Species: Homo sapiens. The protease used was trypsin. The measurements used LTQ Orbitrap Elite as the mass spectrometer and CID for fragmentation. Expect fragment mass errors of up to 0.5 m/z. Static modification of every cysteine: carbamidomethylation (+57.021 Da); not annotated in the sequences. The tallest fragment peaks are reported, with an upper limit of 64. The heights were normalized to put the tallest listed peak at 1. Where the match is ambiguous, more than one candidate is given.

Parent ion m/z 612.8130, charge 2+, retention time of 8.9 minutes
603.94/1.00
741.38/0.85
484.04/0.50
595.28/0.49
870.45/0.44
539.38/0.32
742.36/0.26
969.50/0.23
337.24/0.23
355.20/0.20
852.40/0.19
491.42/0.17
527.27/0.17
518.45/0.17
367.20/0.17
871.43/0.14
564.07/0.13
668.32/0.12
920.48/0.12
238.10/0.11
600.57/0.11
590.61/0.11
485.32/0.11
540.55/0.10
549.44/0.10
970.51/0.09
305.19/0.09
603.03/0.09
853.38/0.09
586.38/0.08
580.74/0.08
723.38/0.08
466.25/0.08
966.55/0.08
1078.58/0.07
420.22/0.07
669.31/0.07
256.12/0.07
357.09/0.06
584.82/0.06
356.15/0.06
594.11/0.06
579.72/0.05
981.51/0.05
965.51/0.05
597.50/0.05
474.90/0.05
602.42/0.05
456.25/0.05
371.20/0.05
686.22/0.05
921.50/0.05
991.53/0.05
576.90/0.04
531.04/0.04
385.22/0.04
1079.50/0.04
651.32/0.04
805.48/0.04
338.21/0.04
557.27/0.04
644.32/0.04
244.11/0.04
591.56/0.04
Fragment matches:
y3 +ASK	305.19
y4 +D	420.22
y5 +H	557.27
y6 +S	644.32
y7 +P	741.38
y7++	371.20
y8 +E	870.45
y9 +V	969.50
y9++	485.32
y10++ +K	549.44
b2 +(fo)-VK	256.12
b3 +V	355.20
b6 +EPS	668.32
b7 +H	805.48
b8 +D	920.48
b9 +A	991.53
b10 +S	1078.58
y7-H2O	723.38
y8-H2O	852.40
b2-H2O	238.10
b3-H2O	337.24
b4-H2O	466.25
b6-NH3	651.32
a4	456.25
p-H2O++	603.94
b3 isotope	356.15
y7 isotope	742.36
y8 isotope	871.43
b8 isotope	921.50
y9 isotope	970.51
Candidate: (fo)-VKVEPSHDASK (0.85)
Mods: formylation on the N-terminus | Monoisotopic mass: 1223.6146 Da | Share of listed intensity explained: 57% | Cleavages seen: 10 of 10 | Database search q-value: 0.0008 | Protein: Filamin-A (FLNA, P21333) | Residues: 864-874 | Protein's organism: Homo sapiens | Order taken from the database: none